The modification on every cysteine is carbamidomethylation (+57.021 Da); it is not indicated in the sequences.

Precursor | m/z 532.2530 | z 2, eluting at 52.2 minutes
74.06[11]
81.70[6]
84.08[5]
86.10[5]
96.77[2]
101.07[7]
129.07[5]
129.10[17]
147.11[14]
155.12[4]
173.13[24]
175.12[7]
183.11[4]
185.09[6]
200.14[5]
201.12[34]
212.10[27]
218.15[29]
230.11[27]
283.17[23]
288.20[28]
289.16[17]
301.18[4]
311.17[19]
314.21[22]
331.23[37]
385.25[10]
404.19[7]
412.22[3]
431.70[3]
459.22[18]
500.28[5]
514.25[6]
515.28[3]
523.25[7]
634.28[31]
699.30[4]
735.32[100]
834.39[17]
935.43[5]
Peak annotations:
y7	735.32
int(TV)	201.12
y6	634.28
b3-H2O	212.10
b3	230.11
int(TV-CO)	173.13
b4-H2O	311.17
y9-H2O++	459.22
y3	289.16
y8	834.39
imm T	74.06
y4	404.19
y1	175.12
prec-H2O++	523.25
a2	101.07
b2	129.07
int(TV-H2O)	183.11
b5-H2O	412.22
Rank 1: GATVTTEDGGR (99%)
Theoretical neutral mass: 1062.4942 Da
Matched intensity: 60%
Measured neutral mass: 1062.491 Da

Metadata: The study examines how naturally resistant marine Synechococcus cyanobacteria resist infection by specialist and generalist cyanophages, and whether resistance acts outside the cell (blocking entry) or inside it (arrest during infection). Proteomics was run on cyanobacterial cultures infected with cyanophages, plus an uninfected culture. Sample conditions: organism: Synechococcus; treatment: cyanophage infection. Proteins were proteolysed with trypsin. For these measurements the instrument was Q Exactive and fragmentation was done by HCD.